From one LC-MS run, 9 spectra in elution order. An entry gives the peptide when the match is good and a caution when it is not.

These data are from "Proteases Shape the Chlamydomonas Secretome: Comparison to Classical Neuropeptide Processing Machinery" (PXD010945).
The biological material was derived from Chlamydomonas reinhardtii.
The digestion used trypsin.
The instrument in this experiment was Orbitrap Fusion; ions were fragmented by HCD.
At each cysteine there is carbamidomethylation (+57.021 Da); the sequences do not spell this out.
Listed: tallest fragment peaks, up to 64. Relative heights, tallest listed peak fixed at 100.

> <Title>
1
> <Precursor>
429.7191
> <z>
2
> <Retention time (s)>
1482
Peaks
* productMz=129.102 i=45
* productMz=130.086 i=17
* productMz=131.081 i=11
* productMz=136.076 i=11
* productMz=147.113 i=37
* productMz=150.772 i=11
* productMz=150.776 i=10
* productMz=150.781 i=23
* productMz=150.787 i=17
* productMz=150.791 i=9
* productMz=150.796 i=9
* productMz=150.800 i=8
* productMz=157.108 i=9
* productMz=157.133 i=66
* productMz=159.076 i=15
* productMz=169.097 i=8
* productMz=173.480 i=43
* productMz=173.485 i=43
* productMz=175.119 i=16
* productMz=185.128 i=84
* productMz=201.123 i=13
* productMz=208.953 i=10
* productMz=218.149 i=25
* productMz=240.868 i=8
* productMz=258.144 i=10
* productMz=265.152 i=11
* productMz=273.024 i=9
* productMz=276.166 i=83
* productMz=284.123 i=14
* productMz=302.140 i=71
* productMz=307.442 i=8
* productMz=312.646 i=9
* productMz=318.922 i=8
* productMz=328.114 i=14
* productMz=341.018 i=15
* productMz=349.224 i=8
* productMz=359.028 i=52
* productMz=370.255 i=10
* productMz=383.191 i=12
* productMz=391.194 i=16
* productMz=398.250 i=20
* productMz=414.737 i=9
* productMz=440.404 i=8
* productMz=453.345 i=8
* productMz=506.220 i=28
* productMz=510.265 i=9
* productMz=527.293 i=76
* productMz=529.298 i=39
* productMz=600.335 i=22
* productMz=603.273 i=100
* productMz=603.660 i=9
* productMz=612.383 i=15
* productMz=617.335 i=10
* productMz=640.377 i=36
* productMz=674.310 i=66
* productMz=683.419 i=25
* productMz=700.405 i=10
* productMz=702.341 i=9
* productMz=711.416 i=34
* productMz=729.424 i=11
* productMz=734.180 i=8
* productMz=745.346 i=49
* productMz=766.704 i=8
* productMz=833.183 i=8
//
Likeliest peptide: LAAPDDTR [0.99]
Fragment assignments: 175.119 [y1]; 276.166 [y2]; 391.194 [y3]; 506.220 [y4]; 603.273 [y5]; 302.140 [y5++]; 674.310 [y6]; 745.346 [y7]; 185.128 [b2]; 157.108 [y1-H2O]; 157.133 [a2]; 284.123 [int. APD]; 328.114 [int. PDD]

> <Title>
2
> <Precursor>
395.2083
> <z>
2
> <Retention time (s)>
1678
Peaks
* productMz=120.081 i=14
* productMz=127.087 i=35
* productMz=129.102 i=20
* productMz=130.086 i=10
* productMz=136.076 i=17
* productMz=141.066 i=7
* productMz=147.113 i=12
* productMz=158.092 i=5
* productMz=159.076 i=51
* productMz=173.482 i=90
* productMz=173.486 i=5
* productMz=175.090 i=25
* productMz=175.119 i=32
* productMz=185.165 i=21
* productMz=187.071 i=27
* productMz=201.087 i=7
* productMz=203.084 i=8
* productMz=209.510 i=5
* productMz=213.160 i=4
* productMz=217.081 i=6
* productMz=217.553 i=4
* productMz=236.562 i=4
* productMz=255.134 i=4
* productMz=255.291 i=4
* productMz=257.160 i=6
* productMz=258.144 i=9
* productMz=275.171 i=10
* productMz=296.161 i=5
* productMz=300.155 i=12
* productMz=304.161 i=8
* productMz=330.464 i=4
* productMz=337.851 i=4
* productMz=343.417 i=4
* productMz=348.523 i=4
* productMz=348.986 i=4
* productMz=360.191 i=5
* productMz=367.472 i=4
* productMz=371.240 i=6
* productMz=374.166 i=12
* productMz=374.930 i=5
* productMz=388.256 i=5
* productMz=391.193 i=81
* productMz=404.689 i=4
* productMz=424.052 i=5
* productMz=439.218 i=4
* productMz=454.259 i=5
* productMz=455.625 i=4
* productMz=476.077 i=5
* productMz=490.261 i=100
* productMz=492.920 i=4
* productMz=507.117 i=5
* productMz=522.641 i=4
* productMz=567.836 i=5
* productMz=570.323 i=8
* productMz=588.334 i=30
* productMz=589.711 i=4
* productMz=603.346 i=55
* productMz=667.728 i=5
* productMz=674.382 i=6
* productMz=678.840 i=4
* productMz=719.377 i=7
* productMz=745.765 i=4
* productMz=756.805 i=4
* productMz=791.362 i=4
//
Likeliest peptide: DALVSER [0.99]
Fragment assignments: 175.119 [y1]; 304.161 [y2]; 391.193 [y3]; 490.261 [y4]; 603.346 [y5]; 674.382 [y6]; 187.071 [b2]; 300.155 [b3]; 158.092 [y1-NH3]; 374.166 [y3-NH3]; 159.076 [a2]; 185.165 [int. LV-CO]; 213.160 [int. LV]; 217.081 [int. SE]

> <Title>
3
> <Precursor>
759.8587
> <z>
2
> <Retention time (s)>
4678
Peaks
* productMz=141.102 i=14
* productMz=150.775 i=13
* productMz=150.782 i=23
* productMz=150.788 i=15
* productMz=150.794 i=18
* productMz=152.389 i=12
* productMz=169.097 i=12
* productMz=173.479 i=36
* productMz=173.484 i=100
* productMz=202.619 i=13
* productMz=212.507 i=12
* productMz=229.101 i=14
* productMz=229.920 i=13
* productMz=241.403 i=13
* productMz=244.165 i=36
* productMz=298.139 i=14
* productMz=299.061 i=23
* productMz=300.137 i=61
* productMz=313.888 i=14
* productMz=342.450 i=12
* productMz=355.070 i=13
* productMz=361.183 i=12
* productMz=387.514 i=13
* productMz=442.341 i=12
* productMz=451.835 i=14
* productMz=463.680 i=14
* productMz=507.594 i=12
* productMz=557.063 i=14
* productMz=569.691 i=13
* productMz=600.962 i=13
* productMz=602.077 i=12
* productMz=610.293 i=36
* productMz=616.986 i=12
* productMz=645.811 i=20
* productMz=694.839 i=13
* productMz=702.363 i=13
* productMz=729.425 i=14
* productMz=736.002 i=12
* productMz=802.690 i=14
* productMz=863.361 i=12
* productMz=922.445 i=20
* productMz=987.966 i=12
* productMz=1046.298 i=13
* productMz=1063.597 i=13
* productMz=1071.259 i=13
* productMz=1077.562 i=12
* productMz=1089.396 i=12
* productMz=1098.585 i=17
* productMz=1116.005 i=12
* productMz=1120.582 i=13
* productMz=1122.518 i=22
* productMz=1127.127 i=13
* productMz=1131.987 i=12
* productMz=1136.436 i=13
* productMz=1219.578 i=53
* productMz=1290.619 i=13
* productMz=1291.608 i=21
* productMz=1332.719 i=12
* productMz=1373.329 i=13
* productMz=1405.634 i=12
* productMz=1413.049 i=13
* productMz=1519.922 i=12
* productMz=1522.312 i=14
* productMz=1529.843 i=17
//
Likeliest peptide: MPAPAESASLCWAK [0.90]
Fragment assignments: 922.445 [y8]; 1122.518 [y10]; 1219.578 [y11]; 610.293 [y11++]; 1290.619 [y12]; 645.811 [y12++]; 229.101 [b2]; 300.137 [b3]; 298.139 [int. PAE]

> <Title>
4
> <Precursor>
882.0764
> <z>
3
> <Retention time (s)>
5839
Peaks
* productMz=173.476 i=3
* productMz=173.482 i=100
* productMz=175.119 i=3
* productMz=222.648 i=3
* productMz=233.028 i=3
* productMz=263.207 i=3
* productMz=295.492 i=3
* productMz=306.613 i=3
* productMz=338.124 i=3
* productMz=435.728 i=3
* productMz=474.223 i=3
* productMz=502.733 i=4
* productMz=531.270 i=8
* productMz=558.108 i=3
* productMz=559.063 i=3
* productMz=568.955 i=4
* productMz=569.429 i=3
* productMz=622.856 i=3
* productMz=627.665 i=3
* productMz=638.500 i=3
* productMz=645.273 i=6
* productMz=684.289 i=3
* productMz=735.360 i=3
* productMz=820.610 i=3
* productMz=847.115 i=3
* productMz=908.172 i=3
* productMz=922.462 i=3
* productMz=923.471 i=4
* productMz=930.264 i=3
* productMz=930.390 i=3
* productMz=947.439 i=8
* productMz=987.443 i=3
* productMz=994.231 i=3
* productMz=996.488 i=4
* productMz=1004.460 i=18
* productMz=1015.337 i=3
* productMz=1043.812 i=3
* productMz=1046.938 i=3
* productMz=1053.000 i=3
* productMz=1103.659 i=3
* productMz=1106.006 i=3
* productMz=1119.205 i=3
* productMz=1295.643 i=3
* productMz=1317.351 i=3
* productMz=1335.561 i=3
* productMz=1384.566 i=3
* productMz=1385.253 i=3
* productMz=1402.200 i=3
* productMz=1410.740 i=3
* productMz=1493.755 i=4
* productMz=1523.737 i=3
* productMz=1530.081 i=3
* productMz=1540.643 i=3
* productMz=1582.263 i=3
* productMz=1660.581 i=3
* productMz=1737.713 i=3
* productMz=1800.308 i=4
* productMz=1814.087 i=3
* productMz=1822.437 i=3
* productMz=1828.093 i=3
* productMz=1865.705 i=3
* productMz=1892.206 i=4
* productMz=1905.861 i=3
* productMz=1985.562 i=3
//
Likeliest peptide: TEEGLDPGMAGGVQGQIGPDGFPCVR [0.90]
Fragment assignments: 175.119 [y1]; 531.270 [y4]; 735.360 [y6]; 947.439 [y8]; 474.223 [y8++]; 1004.460 [y9]; 502.733 [y9++]; 645.273 [b6]; 930.390 [b9]; 987.443 [y9-NH3]

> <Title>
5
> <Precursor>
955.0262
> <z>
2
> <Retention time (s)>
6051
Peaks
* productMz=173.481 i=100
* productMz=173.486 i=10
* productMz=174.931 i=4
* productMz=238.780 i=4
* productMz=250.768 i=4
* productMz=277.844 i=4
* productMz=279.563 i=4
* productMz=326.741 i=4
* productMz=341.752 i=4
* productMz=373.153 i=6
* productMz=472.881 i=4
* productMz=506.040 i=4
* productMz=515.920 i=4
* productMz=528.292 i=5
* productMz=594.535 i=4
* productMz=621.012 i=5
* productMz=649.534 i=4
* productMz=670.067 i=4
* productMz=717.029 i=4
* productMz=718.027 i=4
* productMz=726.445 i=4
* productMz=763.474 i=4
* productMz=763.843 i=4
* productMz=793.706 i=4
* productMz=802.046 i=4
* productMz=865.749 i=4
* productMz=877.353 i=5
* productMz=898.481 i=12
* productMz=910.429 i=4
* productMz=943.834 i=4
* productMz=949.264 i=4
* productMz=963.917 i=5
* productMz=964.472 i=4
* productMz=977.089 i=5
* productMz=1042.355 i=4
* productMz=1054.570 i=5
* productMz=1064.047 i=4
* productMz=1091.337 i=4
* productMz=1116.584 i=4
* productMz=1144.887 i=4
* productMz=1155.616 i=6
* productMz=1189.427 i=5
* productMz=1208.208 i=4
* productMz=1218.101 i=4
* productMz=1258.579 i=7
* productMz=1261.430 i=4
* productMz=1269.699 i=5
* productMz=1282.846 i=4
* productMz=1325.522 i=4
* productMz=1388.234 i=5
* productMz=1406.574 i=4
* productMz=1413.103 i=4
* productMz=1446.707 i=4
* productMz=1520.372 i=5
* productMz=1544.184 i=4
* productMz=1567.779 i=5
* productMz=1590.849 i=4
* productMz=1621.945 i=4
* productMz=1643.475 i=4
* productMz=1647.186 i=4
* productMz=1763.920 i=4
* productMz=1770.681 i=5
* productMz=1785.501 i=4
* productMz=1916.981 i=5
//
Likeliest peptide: ALDELVITGVPTTAPFHK [0.60]; another sequence or form [0.40]
Fragment assignments: 528.292 [y4]; 898.481 [y8]; 1054.570 [y10]; 1155.616 [y11]

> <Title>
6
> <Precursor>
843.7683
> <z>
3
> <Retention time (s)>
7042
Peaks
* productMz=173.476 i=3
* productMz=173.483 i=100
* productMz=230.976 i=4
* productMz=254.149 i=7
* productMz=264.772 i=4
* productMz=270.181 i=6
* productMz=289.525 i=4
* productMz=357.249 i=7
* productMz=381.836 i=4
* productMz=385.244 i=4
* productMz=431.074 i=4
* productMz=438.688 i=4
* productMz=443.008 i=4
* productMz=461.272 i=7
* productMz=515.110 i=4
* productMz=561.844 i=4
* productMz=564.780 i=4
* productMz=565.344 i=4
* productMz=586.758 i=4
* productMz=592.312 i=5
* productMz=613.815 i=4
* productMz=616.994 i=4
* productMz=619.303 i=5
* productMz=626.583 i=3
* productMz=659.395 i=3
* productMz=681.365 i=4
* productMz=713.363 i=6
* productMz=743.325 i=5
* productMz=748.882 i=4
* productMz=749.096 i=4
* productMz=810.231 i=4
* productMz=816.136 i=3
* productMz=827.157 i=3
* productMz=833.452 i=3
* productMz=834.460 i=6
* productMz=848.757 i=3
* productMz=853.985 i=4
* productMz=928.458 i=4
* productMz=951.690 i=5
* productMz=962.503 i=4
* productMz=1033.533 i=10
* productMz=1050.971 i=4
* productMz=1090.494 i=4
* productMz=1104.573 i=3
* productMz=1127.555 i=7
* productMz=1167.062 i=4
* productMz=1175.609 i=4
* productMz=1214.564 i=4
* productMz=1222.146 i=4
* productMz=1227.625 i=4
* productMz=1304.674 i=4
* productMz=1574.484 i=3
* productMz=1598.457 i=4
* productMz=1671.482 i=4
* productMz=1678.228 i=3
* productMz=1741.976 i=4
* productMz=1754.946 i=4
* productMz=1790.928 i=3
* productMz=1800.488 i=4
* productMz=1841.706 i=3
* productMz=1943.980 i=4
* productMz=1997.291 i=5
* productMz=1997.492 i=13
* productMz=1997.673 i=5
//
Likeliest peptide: LTGLPTDTEAQVQAAAEQLMSAGVK [0.90]
Fragment assignments: 461.272 [y5]; 592.312 [y6]; 833.452 [y8]; 962.503 [y9]; 1033.533 [y10]; 1104.573 [y11]; 1175.609 [y12]; 385.244 [b4]; 928.458 [b9]; 1127.555 [b11]; 254.149 [b3-H2O]; 357.249 [a4]

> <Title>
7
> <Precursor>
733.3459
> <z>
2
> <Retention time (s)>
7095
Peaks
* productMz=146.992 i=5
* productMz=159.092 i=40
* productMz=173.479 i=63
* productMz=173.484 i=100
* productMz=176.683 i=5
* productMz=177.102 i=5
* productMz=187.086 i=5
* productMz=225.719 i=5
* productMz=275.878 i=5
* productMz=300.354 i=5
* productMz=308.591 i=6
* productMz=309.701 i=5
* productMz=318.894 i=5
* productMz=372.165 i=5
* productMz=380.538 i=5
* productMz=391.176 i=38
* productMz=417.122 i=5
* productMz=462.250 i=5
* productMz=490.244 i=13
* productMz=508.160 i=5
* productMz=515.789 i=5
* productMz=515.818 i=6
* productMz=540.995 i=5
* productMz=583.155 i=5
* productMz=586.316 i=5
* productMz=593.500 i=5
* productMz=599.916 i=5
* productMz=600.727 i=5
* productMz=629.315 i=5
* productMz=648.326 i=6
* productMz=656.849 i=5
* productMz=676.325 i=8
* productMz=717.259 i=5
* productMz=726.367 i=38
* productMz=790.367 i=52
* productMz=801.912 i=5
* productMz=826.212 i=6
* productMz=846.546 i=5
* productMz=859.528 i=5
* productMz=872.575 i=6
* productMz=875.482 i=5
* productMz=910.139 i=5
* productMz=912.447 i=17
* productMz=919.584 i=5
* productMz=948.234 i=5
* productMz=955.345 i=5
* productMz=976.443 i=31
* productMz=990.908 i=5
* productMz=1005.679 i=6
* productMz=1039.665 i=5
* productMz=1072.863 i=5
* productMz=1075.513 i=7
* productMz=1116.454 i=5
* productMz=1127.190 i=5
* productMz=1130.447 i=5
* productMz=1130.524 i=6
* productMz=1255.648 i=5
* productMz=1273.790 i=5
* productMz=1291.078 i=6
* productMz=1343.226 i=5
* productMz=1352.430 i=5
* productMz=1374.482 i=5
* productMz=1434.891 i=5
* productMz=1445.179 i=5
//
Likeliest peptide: GFWVWPWM[+15.9949]NAR [0.90]
Fragment assignments: 790.367 [y6]; 976.443 [y7]; 1075.513 [y8]; 391.176 [b3]; 490.244 [b4]; 676.325 [b5]; 629.315 [y5-CH4SO]; 726.367 [y6-CH4SO]; 912.447 [y7-CH4SO]; 187.086 [b2-H2O]; 177.102 [a2]; 462.250 [a4]; 648.326 [a5]; 159.092 [W immonium]

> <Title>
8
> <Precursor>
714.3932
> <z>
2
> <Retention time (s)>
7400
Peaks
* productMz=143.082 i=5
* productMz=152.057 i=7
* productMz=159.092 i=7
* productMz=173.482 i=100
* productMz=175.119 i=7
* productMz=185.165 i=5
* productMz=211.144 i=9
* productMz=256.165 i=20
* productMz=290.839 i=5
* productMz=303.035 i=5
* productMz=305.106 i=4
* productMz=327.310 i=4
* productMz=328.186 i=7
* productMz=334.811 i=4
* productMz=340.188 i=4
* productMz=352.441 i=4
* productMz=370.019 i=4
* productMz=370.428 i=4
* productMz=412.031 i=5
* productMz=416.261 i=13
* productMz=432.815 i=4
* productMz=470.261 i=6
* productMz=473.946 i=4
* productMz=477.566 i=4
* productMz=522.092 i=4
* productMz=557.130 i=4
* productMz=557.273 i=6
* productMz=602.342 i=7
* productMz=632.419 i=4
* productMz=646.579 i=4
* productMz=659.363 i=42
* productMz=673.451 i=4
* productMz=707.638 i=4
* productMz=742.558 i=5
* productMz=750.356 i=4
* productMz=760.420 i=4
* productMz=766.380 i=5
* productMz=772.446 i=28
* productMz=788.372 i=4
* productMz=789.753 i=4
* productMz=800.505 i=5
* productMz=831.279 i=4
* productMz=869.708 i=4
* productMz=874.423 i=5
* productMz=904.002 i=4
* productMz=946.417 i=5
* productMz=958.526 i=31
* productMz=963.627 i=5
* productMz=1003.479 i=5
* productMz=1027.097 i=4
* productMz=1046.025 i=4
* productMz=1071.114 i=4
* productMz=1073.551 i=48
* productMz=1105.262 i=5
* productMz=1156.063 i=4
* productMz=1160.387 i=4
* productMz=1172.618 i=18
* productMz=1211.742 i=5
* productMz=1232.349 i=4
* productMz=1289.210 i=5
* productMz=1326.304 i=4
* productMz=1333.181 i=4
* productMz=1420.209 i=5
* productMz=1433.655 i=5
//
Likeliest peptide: AALVDWLGWLQR [0.99]
Fragment assignments: 175.119 [y1]; 416.261 [y3]; 602.342 [y4]; 659.363 [y5]; 772.446 [y6]; 958.526 [y7]; 1073.551 [y8]; 1172.618 [y9]; 143.082 [b2]; 256.165 [b3]; 470.261 [b5]; 328.186 [int. LVD]; 159.092 [W immonium]

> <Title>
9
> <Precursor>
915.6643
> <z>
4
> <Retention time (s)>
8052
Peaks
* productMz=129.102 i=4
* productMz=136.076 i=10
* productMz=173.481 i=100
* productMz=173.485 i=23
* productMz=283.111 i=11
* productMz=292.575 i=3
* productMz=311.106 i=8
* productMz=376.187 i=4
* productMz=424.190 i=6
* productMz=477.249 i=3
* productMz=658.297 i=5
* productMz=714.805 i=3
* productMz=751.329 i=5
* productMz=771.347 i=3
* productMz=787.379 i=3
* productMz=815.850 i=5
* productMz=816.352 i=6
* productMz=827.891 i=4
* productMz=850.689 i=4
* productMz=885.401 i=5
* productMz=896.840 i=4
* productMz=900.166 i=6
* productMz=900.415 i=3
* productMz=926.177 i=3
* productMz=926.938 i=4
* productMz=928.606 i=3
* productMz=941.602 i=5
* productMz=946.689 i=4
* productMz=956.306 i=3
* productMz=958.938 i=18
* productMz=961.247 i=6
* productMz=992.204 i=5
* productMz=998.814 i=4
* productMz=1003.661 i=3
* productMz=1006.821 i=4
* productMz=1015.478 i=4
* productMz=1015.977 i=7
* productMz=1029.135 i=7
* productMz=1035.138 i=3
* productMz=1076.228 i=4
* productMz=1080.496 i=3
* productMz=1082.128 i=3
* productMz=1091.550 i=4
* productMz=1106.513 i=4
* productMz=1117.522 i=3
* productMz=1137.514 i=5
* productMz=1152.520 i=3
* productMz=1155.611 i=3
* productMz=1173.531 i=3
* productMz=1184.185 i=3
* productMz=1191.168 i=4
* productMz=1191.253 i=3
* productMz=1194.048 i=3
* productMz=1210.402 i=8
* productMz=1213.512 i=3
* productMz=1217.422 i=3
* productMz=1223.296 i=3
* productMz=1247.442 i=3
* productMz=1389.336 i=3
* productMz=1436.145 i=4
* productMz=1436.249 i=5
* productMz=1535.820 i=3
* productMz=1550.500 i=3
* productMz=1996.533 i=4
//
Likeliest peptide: M[+15.9949]YIQDKVEEYADEIFDLLDNGAHM[+15.9949]YFCGLK [0.90]
Fragment assignments: 477.249 [y4]; 787.379 [y6]; 714.805 [y12++]; 771.347 [y13++]; 827.891 [y14++]; 885.401 [y15++]; 958.938 [y16++]; 1015.478 [y17++]; 1137.514 [y19++]; 311.106 [b2]; 424.190 [b3]; 1152.520 [b9]; 658.297 [b10++]; 751.329 [b12++]; 815.850 [b13++]; 129.102 [y1-H2O]; 926.938 [y16-CH4SO++]; 283.111 [a2]; 376.187 [int. IFD]; 136.076 [Y immonium]; 816.352 [b13++ isotope]; 1015.977 [y17++ isotope]